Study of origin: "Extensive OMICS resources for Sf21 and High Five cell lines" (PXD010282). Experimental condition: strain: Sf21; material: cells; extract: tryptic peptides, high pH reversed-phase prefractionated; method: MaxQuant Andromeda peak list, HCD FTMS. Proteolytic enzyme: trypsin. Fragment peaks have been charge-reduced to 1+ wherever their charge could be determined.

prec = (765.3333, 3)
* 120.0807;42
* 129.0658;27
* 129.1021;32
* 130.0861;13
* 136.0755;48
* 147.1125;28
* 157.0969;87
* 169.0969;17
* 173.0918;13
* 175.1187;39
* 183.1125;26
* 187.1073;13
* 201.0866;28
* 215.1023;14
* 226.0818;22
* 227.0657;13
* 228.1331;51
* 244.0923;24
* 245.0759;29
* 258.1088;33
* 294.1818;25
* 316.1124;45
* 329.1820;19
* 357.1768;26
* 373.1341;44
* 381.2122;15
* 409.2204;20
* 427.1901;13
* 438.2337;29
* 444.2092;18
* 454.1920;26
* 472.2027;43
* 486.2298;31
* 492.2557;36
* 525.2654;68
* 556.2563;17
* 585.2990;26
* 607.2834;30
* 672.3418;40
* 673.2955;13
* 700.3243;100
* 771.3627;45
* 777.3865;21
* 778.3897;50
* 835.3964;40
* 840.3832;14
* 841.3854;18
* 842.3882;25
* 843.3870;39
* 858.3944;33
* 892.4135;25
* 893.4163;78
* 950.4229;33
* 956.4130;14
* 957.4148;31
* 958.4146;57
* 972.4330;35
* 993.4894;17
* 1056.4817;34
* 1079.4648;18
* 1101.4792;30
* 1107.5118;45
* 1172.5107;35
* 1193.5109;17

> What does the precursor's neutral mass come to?
Mass (neutral) 2292.978 Da, computed as (m/z − 1.00728) × 3.

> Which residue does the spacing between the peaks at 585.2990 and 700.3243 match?
A gap of 115.0253 fits aspartate (D), residue mass 115.0269.

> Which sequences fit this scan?
AREEVDASNENEDYFSGSFK
Confidence: 99%

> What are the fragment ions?
147.11 is y1; 294.18 is y2; 381.21 is y3; 438.23 is y4; 525.27 is y5; 835.40 is y7; 950.42 is y8; 1079.46 is y9; 1193.51 is y10; 486.23 is b4; 585.30 is b5; 700.32 is b6; 771.36 is b7; 858.39 is b8; 972.43 is b9; 1101.48 is b10; 129.10 is y1-H2O; 130.09 is y1-NH3; 840.38 is b8-H2O; 373.13 is internal ENE; 120.08 is immonium F; 136.08 is immonium Y